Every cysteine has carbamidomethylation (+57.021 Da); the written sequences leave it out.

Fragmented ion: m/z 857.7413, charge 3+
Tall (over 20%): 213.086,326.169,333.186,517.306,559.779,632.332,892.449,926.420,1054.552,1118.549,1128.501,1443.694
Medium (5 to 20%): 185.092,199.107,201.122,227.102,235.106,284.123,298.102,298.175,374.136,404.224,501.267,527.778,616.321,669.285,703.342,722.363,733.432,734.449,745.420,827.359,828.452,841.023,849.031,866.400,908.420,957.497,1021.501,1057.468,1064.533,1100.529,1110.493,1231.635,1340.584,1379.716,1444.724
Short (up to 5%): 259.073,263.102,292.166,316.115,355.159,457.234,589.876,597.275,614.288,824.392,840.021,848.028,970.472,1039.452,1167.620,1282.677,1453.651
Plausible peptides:
- DFYKN(deam)GTVMAPDLPEM(ox)LDLAGTR (very likely, 95%)
Chemical formula: C112H175N27O38S2 | Precursor mass error: -0.5 ppm | Bonds covered: 15 of 22
Fragment assignments:
m/z 333.19: y3
m/z 404.22: y4
m/z 517.31: y5
m/z 632.33: y6
m/z 745.42: y7
m/z 892.45: y8
m/z 1021.50: y9
m/z 1118.55: y10
m/z 559.78: y10^2+
m/z 1231.64: y11
m/z 616.32: y11^2+
m/z 1443.69: y13
m/z 722.36: y13^2+
m/z 263.10: b2
m/z 669.29: b5
m/z 827.36: b7
m/z 926.42: b8
m/z 1057.47: b9
m/z 1128.50: b10
m/z 1340.58: b12
m/z 1453.65: b13
m/z 828.45: y8-64
m/z 957.50: y9-64
m/z 1054.55: y10-64
m/z 1100.53: y10-18
m/z 527.78: y10-64^2+
m/z 1379.72: y13-64
m/z 1064.53: y20-18^2+
m/z 908.42: b8-18
m/z 1039.45: b9-18
m/z 1110.49: b10-18
m/z 235.11: a2
m/z 185.09: internal-PD-28
m/z 199.11: internal-PE-28
m/z 201.12: internal-TV
m/z 213.09: internal-PD
m/z 227.10: internal-PE
m/z 284.12: internal-APD
m/z 292.17: internal-YK
m/z 326.17: internal-PDL
m/z 374.14: internal-PEM(ox)

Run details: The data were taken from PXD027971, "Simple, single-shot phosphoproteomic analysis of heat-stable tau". Species in the dataset: Macaca mulatta and Rattus norvegicus. Heat-stable (boiled, high salt, beta-mercaptoethanol) brain lysate; DTT or TCEP reduction, iodoacetamide alkylation, trypsin digestion, C18 desalting; total or TiO2-enriched phosphopeptides; nanoAcquity C18 140 min gradient, Q Exactive Plus, top-20 DDA HCD. Experimental condition: material: dorsolateral prefrontal cortex; time: 15.5 years of age; age group: young; extract: heat-stable fraction, total lysate (unenriched). Protein digestion was performed with trypsin.